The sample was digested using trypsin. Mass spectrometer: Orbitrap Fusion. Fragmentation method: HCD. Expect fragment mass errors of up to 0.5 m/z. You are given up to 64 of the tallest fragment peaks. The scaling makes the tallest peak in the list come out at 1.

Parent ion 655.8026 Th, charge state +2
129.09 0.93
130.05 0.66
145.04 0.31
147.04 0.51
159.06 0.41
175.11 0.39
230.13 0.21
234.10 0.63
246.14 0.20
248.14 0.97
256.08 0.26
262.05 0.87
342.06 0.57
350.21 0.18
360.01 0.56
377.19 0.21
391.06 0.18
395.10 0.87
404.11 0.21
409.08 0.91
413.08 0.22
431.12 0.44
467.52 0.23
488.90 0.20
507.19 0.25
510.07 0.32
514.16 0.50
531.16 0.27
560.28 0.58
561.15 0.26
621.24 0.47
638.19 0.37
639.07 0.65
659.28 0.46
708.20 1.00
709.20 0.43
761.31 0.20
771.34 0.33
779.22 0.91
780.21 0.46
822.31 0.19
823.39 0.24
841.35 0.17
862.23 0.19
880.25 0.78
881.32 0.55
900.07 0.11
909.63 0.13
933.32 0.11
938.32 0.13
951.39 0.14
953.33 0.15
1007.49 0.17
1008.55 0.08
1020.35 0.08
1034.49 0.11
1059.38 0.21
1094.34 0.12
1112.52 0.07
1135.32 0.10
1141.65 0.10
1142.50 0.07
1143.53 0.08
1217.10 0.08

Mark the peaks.
175.11 = y1 +R, 262.05 = y2 +S, 507.19 = y5 +TGS, 621.24 = y6 +N, 708.20 = y7 +S, 779.22 = y8 +A, 880.25 = y9 +T, 951.39 = y10 +A, 360.01 = b3 +[-17.0265]-QFT, 431.12 = b4 +A, 761.31 = y8-H2O, 862.23 = y9-H2O, 933.32 = y10-H2O, 342.06 = b3-H2O, 413.08 = b4-H2O, 514.16 = b5-H2O, 709.20 = y7 M+1, 780.21 = y8 M+1, 881.32 = y9 M+1

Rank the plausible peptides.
{"[-17.0265]-QFTATASNTGSSR": 0.99}

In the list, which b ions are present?
b3 and b4.

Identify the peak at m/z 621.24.
The ion y6 accounts for m/z 621.24: the last 6 residues (NTGSSR), charge 1+.

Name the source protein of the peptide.
TRAF-type zinc finger domain-containing protein 1 (trafd1.L, A0A1L8I1A6), residues 578 to 590.